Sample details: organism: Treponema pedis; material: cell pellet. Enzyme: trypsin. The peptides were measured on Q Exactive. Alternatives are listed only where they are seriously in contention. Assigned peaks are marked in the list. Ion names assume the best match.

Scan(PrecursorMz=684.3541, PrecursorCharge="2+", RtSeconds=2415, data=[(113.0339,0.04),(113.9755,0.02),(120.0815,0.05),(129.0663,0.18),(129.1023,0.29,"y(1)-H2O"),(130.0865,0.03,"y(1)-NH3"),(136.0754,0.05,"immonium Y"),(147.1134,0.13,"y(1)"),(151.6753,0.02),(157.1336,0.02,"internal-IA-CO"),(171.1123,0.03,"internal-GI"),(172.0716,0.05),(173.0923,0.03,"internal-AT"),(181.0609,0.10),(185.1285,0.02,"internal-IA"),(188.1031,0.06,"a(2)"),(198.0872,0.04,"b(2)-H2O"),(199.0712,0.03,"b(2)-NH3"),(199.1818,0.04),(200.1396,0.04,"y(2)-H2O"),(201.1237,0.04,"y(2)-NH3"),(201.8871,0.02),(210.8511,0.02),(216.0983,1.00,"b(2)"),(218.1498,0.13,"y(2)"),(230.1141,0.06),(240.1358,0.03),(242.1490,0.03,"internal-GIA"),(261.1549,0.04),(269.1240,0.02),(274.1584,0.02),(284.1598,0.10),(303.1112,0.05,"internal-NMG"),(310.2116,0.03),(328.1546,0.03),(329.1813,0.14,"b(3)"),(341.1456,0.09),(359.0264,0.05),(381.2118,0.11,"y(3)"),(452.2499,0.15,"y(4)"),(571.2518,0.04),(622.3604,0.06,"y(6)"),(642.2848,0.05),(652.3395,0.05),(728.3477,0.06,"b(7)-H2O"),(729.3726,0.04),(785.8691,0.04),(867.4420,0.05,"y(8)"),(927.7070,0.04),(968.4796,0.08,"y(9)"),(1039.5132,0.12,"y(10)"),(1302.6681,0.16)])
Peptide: TNIATNMGIAYAK
Probability: 0.99
Competing matches: none found
Mods: none; Molecular formula: C59H98N16O19S; Theoretical neutral mass: 1366.6915 Da; Precursor error: +1.6 ppm; Observed mass: 1366.694 Da; Order not shown by the fragments: T1-N2, N6-M7, G8-I9